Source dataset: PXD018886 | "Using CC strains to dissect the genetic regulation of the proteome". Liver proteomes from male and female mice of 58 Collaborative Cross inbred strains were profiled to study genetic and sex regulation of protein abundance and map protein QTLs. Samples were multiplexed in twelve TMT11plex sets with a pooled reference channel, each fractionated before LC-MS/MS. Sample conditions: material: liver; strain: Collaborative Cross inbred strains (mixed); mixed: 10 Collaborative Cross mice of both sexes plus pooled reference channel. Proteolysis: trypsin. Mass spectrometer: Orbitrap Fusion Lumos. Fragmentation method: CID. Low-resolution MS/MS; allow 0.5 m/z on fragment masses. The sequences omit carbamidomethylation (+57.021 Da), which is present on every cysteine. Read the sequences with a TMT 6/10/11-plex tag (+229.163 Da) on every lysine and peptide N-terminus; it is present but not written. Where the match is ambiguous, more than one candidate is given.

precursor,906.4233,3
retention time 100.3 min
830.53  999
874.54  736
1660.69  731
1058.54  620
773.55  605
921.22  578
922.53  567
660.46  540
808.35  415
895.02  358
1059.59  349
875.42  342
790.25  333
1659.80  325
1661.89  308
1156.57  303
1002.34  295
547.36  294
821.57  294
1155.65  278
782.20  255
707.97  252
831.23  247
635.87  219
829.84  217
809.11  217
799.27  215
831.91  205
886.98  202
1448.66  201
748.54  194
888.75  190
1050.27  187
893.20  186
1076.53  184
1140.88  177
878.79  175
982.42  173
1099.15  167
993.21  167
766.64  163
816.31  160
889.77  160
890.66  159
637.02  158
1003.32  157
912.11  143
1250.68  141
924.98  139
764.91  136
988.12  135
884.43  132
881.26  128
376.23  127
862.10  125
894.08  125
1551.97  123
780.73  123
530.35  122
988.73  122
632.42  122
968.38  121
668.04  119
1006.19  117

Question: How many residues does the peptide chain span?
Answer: 21 amino acid residues.

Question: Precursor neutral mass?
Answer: 2716.248 Da, where the mass equals 3 times (m/z − 1.00728).

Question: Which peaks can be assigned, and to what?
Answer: 830.53 [y14(2+) or b13(2+)], 1058.54 [y8 or b7], 808.35 [b5], 895.02 [b14-18(2+)], 1659.80 [b13 or y14], 821.57 [b13-18(2+) or y14-18(2+)], 1155.65 [b8], 707.97 [b11(2+)], 635.87 [b9(2+)], 1099.15 [y18(2+)], 764.91 [b12(2+)], 968.38 [b15(2+)], 1006.19 [y17(2+)]

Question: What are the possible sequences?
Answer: GSFWTLHPDSGNMFENGCYLR (prob. 99%)

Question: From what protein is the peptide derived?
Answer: Hepatocyte nuclear factor 3-beta (Foxa2, P35583), residues 230 to 250.